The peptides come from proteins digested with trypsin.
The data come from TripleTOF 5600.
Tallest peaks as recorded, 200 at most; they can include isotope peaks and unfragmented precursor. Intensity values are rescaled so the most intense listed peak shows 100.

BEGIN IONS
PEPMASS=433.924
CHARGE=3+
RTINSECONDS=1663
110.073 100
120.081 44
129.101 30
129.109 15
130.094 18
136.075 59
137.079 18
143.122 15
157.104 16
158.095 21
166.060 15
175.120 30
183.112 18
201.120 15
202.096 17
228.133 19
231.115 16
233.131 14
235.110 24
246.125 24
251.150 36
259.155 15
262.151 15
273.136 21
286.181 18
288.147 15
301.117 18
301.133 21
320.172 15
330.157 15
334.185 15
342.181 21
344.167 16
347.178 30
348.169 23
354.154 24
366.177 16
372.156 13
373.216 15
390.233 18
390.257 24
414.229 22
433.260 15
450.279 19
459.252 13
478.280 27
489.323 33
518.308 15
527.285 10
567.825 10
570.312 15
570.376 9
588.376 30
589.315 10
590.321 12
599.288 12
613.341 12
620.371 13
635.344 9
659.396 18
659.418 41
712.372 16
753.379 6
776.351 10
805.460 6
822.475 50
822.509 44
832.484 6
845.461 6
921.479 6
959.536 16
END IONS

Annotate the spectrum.
110.073 imm H | 136.075 imm Y | 822.475 y7 | 659.418 y6 | 489.323 y4 | 588.376 y5 | 175.120 y1 | 478.280 b4 | 158.095 y1-NH3 | 450.279 a4 | 228.133 b2 | 286.181 y5-NH3²⁺ | 712.372 b6 | 959.536 y8 | 373.216 y3-NH3 | 570.376 y5-H2O | 805.460 y7-NH3

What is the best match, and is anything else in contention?
LNLHYAVVSKR [near certain]